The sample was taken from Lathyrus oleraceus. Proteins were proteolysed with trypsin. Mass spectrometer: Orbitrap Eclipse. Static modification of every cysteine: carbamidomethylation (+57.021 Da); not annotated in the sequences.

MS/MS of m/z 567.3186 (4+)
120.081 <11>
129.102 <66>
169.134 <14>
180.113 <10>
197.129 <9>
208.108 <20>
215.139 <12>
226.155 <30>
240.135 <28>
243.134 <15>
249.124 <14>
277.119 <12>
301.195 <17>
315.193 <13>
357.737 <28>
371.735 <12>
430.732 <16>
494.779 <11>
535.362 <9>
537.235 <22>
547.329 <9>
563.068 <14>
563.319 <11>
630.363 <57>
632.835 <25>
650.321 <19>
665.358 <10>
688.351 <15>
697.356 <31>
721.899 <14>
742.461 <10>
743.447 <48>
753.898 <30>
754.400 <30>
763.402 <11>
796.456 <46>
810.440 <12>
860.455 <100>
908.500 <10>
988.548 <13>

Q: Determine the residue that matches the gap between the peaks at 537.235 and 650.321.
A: Observed difference: 113.086. Matching residue: leucine or isoleucine (L/I). Residue mass: 113.084.

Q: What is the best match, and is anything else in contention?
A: QPPKPVILEFEKPLINM[Oxidation]EK
Match probability: 0.99
Alternatives: none

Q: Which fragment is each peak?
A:
mz,ion
537.235,y4
650.321,y5
763.402,y6
860.455,y7
430.732,y7++
988.548,y8
494.779,y8++
632.835,y10++
697.356,y11++
753.898,y12++
810.440,y13++
908.500,y15++
129.102,y1-H2O
796.456,y7-CH4SO
665.358,y11-CH4SO++
688.351,y11-H2O++
721.899,y12-CH4SO++
208.108,b2-H2O
630.363,b6-NH3
315.193,b6-H2O++
742.461,b7-H2O
743.447,b7-NH3
371.735,b7-H2O++
563.068,p-NH3++++
169.134,internal PV-CO
197.129,internal PV
215.139,internal LE-CO
226.155,internal PK
243.134,internal LE
249.124,internal EF-CO
277.119,internal EF
535.362,internal PKPVI
120.081,imm F
563.319,p-NH3++++ isotope
754.400,y12++ isotope